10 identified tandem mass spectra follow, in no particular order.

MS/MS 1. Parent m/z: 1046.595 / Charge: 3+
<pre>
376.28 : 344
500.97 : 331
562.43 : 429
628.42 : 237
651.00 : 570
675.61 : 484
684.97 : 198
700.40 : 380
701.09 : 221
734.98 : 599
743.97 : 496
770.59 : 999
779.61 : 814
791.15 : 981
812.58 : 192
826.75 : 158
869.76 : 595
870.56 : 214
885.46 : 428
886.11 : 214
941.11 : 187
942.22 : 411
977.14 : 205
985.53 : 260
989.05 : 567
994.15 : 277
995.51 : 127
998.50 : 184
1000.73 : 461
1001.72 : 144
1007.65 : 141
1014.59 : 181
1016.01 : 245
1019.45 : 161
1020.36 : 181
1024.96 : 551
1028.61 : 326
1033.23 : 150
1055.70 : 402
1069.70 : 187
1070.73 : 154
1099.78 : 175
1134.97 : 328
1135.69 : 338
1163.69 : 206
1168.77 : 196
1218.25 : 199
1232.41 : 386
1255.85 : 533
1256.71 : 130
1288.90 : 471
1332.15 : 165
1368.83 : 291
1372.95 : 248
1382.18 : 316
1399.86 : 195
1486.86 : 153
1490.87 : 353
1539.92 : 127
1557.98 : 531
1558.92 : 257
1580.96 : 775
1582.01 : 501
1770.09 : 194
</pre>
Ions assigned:
- 376.28: y1 +K[TMT6plex]
- 562.43: y3 +SV
- 675.61: y4 +L
- 812.58: y5 +H
- 869.76: y6 +G
- 998.50: y7 +E
- 1055.70: y8 +G
- 1168.77: y9 +L
- 1255.85: y10 +S
- 628.42: y10²⁺
- 1368.83: y11 +I
- 684.97: y11²⁺
- 1580.96: y13 +PD
- 791.15: y13²⁺
- 826.75: y14²⁺ +A
- 1020.36: y19²⁺
- 1069.70: y20²⁺ +V
- 1000.73: b6
- 500.97: b6²⁺
- 1099.78: b7 +V
- 651.00: b10²⁺ +SGG
- 1399.86: b11 +V
- 1486.86: b12 +S
- 743.97: b12²⁺
- 1557.98: b13 +A
- 779.61: b13²⁺
- 1770.09: b15 +PD
- 942.22: b16²⁺ +I
- 985.53: b17²⁺ +S
- 1134.97: b20²⁺ +LGE
- 1163.69: b21²⁺ +G
- 1232.41: b22²⁺ +H
- 1288.90: b23²⁺ +L
- 1332.15: b24²⁺ +S
- 1382.18: b25²⁺ +V
- 1539.92: b13-H2O
- 770.59: b13-H2O²⁺
- 1033.23: b18-H2O²⁺
- 1372.95: b25-H2O²⁺
- 700.40: b2 or b11²⁺
- 885.46: b15²⁺ or b5
- 870.56: y6 isotope
- 1001.72: b6 isotope
- 1256.71: y10 isotope
- 1558.92: b13 isotope
- 1582.01: y13 isotope
Top hit: [TMT6plex]-IK[TMT6plex]GGADVSGGVSAPDISLGEGHLSVK[TMT6plex]
P(correct): 0.99
Modified residues: a TMT 6/10/11-plex tag on the N-terminus, a TMT 6/10/11-plex tag on K2 and a TMT 6/10/11-plex tag on K26
Calculated monoisotopic mass: 3136.7701 Da
From protein: Neuroblast differentiation-associated protein AHNAK (AHNAK, Q09666)
Taxon: Homo sapiens

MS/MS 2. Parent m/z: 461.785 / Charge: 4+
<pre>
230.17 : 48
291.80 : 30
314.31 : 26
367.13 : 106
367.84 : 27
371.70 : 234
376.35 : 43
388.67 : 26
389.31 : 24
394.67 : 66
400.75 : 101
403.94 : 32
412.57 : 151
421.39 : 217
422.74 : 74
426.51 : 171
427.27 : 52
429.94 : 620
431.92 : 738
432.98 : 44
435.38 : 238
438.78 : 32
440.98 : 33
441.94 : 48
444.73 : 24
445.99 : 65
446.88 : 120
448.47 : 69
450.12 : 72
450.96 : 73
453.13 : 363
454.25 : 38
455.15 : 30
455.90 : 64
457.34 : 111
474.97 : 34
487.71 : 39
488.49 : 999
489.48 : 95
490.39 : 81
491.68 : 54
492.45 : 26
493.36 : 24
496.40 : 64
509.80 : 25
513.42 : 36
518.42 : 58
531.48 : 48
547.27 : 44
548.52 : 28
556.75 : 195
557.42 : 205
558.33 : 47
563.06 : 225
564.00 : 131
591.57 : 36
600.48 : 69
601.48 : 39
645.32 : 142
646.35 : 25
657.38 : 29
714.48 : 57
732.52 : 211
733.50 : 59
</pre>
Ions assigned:
- 376.35: y1 +K[TMT6plex]
- 431.92: y3²⁺ +EK[TMT6plex]
- 488.49: y4²⁺ +L
- 371.70: y5³⁺ +H
- 400.75: y6³⁺ +S
- 645.32: b4
- 732.52: b5 +S
- 435.38: b6²⁺ +H
- 367.13: b5²⁺ or y2²⁺
- 556.75: y5²⁺ or b8²⁺
- 457.34: precursor-H2O⁴⁺
- 646.35: b4 isotope
Top hit: [TMT6plex]-SLTNSHLEK[TMT6plex]K[TMT6plex]
P(correct): 0.99
Modified residues: a TMT 6/10/11-plex tag on the N-terminus, a TMT 6/10/11-plex tag on K9 and a TMT 6/10/11-plex tag on K10
Calculated monoisotopic mass: 1843.1136 Da
From protein: Sodium-coupled neutral amino acid symporter 1 (SLC38A1, Q9H2H9)
Taxon: Homo sapiens

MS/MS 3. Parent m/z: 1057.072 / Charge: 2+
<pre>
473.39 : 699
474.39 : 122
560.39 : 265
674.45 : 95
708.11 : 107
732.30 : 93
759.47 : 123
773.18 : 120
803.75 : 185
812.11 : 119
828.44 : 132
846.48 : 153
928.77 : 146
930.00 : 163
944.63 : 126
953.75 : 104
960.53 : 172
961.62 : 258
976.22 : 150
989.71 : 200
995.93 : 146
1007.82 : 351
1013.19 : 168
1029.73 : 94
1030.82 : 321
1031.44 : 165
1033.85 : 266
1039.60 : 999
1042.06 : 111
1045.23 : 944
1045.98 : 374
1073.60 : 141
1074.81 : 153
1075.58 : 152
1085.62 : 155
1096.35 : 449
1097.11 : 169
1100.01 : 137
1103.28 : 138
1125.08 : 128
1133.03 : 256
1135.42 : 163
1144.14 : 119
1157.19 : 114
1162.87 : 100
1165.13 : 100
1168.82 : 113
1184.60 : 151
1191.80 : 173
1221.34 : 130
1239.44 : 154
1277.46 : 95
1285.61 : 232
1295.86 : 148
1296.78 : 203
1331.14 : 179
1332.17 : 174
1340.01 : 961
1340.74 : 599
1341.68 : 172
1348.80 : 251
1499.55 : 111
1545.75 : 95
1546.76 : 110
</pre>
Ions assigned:
- 759.47: y7
- 1085.62: y9 +YY
- 1184.60: y10 +V
- 1285.61: y11 +T
- 828.44: b6
- 1191.80: b9 +TVY
Top hit: [TMT6plex]-SPLSTLTVYYSPETIGR
P(correct): 0.85
Modified residues: a TMT 6/10/11-plex tag on the N-terminus
Calculated monoisotopic mass: 2112.1306 Da
From protein: B-cell receptor CD22 (CD22, P20273)
Taxon: Homo sapiens

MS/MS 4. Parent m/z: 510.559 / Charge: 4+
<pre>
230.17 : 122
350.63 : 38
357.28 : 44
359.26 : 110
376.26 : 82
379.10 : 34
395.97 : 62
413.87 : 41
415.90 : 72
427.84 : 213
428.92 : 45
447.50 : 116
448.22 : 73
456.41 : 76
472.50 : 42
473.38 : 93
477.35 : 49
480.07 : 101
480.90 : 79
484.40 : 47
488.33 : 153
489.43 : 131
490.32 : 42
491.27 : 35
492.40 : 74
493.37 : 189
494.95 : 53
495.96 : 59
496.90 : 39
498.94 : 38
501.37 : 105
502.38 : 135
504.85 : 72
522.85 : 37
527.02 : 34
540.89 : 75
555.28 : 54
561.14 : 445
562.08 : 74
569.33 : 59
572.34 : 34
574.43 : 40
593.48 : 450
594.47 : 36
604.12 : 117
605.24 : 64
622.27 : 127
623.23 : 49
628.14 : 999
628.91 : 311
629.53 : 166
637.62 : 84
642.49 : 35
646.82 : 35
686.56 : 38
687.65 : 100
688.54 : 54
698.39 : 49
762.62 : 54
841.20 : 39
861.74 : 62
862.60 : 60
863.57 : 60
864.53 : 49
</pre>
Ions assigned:
- 376.26: y1 +K[TMT6plex]
- 473.38: y2 +P
- 593.48: y6²⁺
- 841.20: y10²⁺
- 561.14: y10³⁺
- 359.26: b1 +[TMT6plex]-E
- 569.33: b3 +PI
- 698.39: b4 +E
- 427.84: b5²⁺ +R
Top hit: [TMT6plex]-EPIERPEEK[TMT6plex]PK[TMT6plex]
P(correct): 0.99
Modified residues: a TMT 6/10/11-plex tag on the N-terminus, a TMT 6/10/11-plex tag on K9 and a TMT 6/10/11-plex tag on K11
Calculated monoisotopic mass: 2038.2031 Da
From protein: Protein PRRC2C (PRRC2C, Q9Y520)
Taxon: Homo sapiens

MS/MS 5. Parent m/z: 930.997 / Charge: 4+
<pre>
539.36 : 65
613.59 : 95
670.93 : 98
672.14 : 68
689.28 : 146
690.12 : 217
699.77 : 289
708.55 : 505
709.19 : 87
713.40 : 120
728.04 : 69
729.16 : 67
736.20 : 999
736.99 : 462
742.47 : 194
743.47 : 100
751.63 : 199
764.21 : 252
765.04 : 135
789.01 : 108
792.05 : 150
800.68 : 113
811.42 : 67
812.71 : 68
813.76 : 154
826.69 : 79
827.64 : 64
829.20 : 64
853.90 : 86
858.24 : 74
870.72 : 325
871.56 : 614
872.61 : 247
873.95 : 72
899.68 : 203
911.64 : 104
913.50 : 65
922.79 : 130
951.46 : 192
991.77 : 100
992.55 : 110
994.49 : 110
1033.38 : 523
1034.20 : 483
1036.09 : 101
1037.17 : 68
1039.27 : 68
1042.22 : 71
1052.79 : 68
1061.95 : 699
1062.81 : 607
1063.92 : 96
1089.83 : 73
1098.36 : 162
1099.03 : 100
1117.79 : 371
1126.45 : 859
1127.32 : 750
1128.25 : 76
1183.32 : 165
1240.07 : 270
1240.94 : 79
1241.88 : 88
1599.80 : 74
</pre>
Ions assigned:
- 670.93: y9²⁺
- 699.77: y10²⁺ +G
- 764.21: y11²⁺ +E
- 813.76: y12²⁺ +V
- 1033.38: y16²⁺
- 689.28: y16³⁺
- 1061.95: y17²⁺ +G
- 708.55: y17³⁺
- 1126.45: y18²⁺ +E
- 789.01: y19³⁺ +I
- 899.68: y22³⁺ +SMN
- 742.47: b5
- 871.56: b6 +E
- 1599.80: b13
- 991.77: b17²⁺
- 1098.36: b19²⁺ +NV
- 1052.79: y17-H2O²⁺
- 870.72: y21³⁺ or y13²⁺
- 1240.07: y20²⁺ or b22²⁺
- 743.47: b5 isotope
- 872.61: b6 isotope
Top hit: [TMT6plex]-GDINIEGPSMNIEGPDLNVEGPEGGLK[TMT6plex]GPK[TMT6plex]
P(correct): 0.90
Modified residues: a TMT 6/10/11-plex tag on the N-terminus, a TMT 6/10/11-plex tag on K27 and a TMT 6/10/11-plex tag on K30
Calculated monoisotopic mass: 3719.9649 Da
From protein: Neuroblast differentiation-associated protein AHNAK (AHNAK, Q09666)
Taxon: Homo sapiens

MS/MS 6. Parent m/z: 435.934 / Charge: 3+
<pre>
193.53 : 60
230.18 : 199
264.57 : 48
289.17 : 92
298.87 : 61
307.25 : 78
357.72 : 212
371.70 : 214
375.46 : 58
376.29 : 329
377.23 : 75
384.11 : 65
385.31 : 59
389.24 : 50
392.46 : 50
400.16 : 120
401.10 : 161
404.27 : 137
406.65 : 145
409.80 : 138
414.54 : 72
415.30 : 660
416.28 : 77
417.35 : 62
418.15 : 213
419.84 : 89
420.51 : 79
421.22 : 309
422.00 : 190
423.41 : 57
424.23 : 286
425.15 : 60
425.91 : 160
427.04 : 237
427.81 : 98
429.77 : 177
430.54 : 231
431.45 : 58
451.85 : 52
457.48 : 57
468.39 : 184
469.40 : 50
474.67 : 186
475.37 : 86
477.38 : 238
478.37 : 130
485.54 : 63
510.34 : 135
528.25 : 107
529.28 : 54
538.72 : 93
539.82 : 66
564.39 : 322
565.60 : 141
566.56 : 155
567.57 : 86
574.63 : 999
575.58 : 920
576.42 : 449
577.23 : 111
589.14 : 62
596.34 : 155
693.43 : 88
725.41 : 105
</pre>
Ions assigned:
- 376.29: y1 +K[TMT6plex]
- 477.38: y2 +T
- 564.39: y3 +S
- 693.43: y4 +E
- 485.54: b2 +[TMT6plex]-RV
- 307.25: b3²⁺ +Q
- 371.70: b4²⁺ +E
- 415.30: b5²⁺ +S
- 468.39: b2-NH3
- 377.23: y1 isotope
- 469.40: b2-NH3 isotope
Top hit: [TMT6plex]-RVQESTK[TMT6plex]
P(correct): 0.99
Modified residues: a TMT 6/10/11-plex tag on the N-terminus and a TMT 6/10/11-plex tag on K7
Calculated monoisotopic mass: 1304.7818 Da
From protein: Formin-like protein 3 (FMNL3, Q8IVF7)
Taxon: Homo sapiens

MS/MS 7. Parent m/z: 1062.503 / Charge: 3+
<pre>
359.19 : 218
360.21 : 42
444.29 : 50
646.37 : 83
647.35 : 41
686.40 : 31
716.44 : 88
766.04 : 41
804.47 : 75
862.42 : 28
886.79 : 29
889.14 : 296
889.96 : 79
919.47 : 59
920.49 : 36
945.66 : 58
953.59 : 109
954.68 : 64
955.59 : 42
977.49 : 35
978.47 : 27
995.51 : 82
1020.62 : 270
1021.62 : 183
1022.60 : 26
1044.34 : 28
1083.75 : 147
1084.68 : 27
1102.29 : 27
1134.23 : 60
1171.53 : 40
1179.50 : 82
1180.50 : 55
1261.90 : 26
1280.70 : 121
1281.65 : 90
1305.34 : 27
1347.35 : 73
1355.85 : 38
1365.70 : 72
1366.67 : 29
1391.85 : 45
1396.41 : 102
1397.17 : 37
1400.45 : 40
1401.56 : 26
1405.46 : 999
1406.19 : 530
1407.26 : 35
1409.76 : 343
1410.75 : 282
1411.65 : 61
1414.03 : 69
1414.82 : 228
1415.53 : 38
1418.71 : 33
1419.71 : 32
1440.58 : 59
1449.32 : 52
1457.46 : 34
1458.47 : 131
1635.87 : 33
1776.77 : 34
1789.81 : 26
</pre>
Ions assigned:
- 359.19: y3 +SPR
- 646.37: y6 +STV
- 862.42: y8 +SE
- 977.49: y9 +D
- 1179.50: y11 +DS
- 1365.70: y13 +SV
- 1776.77: y17
- 889.14: y17²⁺
- 953.59: y18²⁺ +E
- 1083.75: y20²⁺ +PY
- 1134.23: y21²⁺ +T
- 804.47: b5
- 919.47: b6 +D
- 1020.62: b7 +T
- 1280.70: b9 +PY
- 1409.76: b10 +E
- 1635.87: b12 +PE
- 945.66: b15-H2O²⁺
- 1405.46: b24-H2O²⁺
- 360.21: y3 isotope
- 647.35: y6 isotope
- 920.49: b6 isotope
- 978.47: y9 isotope
- 1021.62: b7 isotope
- 1180.50: y11 isotope
- 1281.65: b9 isotope
- 1366.67: y13 isotope
- 1410.75: b10 isotope
Top hit: [TMT6plex]-GIQLYDTPYEPEGQSVDSDSESTVSPR
P(correct): 0.90
Modified residues: a TMT 6/10/11-plex tag on the N-terminus
Calculated monoisotopic mass: 3184.4887 Da
From protein: SH2 domain-containing adapter protein B (SHB, Q15464)
Taxon: Homo sapiens

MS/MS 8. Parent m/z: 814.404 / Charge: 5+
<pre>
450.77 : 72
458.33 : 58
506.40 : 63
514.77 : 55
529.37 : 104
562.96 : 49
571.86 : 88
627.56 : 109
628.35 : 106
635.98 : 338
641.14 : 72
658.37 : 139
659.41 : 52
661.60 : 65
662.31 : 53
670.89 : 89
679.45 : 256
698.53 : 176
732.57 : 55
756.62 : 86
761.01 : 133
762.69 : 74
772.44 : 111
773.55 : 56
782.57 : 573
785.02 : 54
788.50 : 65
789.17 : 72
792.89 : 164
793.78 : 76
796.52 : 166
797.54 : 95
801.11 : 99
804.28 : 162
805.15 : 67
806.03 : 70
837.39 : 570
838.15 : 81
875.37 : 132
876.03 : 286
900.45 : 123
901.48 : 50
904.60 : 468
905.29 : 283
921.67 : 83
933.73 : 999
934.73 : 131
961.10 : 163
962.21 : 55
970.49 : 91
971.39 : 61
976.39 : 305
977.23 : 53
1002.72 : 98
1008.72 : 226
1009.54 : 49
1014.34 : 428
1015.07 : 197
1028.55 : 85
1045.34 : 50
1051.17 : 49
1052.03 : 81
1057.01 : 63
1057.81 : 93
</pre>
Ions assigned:
- 698.53: y13²⁺
- 806.03: y15²⁺ +SQ
- 837.39: y21³⁺
- 904.60: y23³⁺ +SD
- 933.73: y24³⁺ +S
- 976.39: y25³⁺ +Q
- 1014.34: y26³⁺ +N
- 458.33: b2 +[TMT6plex]-EV
- 529.37: b3 +A
- 658.37: b4 +E
- 772.44: b5 +N
- 900.45: b6 +Q
- 1028.55: b7 +Q
- 635.98: b9²⁺ +NQ
- 659.41: b4 isotope
- 773.55: b5 isotope
- 901.48: b6 isotope
Top hit: [TMT6plex]-EVAENQQNQSSDPEEEK[TMT6plex]GSQPPPAAESQSSLRR
P(correct): 0.99
Modified residues: a TMT 6/10/11-plex tag on the N-terminus and a TMT 6/10/11-plex tag on K17
Calculated monoisotopic mass: 4066.9834 Da
From protein: Band 4.1-like protein 2 (EPB41L2, O43491)
Taxon: Homo sapiens

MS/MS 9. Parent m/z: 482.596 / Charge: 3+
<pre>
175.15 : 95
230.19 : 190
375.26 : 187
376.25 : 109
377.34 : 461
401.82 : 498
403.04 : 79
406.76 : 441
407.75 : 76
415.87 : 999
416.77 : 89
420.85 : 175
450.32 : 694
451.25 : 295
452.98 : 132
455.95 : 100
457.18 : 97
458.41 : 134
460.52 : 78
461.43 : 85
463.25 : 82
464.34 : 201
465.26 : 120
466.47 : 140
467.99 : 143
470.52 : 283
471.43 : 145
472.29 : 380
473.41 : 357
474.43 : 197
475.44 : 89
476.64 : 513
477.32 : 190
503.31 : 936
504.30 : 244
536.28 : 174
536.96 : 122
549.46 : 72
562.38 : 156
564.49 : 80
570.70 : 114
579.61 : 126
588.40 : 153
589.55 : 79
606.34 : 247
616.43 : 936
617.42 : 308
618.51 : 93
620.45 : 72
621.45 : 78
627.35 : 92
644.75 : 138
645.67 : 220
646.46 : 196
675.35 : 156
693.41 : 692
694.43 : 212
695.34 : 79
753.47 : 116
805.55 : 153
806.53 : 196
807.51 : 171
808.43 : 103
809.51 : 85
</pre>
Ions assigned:
- 175.15: y1 +R
- 375.26: y3 +SL
- 503.31: y4 +Q
- 616.43: y5 +L
- 753.47: y6 +H
- 377.34: y6²⁺
- 420.85: y7²⁺ +S
- 606.34: b4
- 693.41: b5 +S
- 415.87: b6²⁺ +H
- 472.29: b7²⁺ +L
- 536.28: b8²⁺ +Q
- 564.49: y10-H2O²⁺
- 675.35: b5-H2O
- 406.76: b6-H2O²⁺
- 476.64: precursor-H2O³⁺
- 504.30: y4 isotope
- 617.42: y5 isotope
- 694.43: b5 isotope
Top hit: [TMT6plex]-ASSMSHLQSLR
P(correct): 0.99
Modified residues: a TMT 6/10/11-plex tag on the N-terminus
Calculated monoisotopic mass: 1444.7659 Da
From protein: Leucine-rich repeats and immunoglobulin-like domains protein 3 (LRIG3, Q6UXM1)
Taxon: Homo sapiens

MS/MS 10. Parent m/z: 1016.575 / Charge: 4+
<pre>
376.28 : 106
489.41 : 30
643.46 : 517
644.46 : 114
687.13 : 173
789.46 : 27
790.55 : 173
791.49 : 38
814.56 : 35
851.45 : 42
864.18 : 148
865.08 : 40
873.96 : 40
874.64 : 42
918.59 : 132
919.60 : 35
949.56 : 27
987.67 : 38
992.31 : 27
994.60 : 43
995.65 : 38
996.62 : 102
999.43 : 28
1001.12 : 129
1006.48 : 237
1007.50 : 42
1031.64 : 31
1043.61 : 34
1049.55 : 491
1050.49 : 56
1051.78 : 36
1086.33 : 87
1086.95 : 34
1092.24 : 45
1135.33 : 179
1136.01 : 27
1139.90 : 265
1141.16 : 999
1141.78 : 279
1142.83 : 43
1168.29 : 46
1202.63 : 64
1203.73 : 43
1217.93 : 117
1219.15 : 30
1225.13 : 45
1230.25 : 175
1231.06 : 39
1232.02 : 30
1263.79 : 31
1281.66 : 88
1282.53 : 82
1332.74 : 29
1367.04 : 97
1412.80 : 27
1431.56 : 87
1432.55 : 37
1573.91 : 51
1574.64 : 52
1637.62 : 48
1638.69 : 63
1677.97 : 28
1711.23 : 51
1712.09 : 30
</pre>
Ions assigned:
- 376.28: y1 +K[TMT6plex]
- 489.41: y2 +I
- 643.46: y4 +PG
- 790.55: y5 +M[Oxidation]
- 918.59: y6 +Q
- 1031.64: y7 +L
- 1202.63: y9 +GN
- 687.13: b10²⁺
- 814.56: b13²⁺ +GPT
- 864.18: b14²⁺ +V
- 949.56: b17²⁺ +GGG
- 1006.48: b18²⁺ +L
- 1139.90: b21²⁺ +PGI
- 1217.93: b23²⁺ +GV
- 1281.66: b24²⁺ +Q
- 1367.04: b26²⁺ +GL
- 1431.56: b27²⁺ +E
- 1412.80: b11-NH3
- 644.46: y4 isotope
- 791.49: y5 isotope
- 919.60: y6 isotope
- 1203.73: y9 isotope
Top hit: [TMT6plex]-GSLGATGEIK[TMT6plex]GPTVGGGLPGIGVQGLEGNLQM[Oxidation]PGIK[TMT6plex]
P(correct): 0.99
Modified residues: a TMT 6/10/11-plex tag on the N-terminus, a TMT 6/10/11-plex tag on K10, oxidation on M32 and a TMT 6/10/11-plex tag on K36
Calculated monoisotopic mass: 4062.2756 Da
From protein: Neuroblast differentiation-associated protein AHNAK (AHNAK, Q09666)
Taxon: Homo sapiens

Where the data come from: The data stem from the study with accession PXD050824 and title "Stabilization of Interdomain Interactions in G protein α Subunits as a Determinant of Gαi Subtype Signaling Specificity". The specimen is from Homo sapiens. Enzyme used for proteolysis: trypsin. The spectra come from Orbitrap Fusion, and fragmentation was by CID. Fragment m/z values are accurate only to about 0.5.